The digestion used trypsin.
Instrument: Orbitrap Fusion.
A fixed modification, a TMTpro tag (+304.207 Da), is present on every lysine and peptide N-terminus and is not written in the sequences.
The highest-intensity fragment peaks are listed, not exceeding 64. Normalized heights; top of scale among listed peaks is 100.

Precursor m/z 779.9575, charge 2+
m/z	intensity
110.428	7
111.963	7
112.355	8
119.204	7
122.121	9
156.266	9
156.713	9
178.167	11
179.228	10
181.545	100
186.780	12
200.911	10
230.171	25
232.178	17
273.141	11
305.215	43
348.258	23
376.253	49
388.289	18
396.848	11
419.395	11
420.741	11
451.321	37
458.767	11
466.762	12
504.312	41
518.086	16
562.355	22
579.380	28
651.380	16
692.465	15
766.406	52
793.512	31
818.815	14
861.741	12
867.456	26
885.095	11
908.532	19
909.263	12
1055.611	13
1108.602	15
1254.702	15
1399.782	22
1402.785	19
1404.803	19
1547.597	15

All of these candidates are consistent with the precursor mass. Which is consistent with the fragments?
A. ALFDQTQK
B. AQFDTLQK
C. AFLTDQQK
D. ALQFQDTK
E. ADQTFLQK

AQFDTLQK (B).

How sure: very high
Identified fragments: y1 at 451.321, y2 at 579.380, y3 at 692.465, y4 at 793.512, y5 at 908.532, y6 at 1055.611, b1 at 376.253, b2 at 504.312, b3 at 651.380, b4 at 766.406, b5 at 867.456, b7 at 1108.602, y2-NH3 at 562.355, a1 at 348.258, cleaved tag at 305.215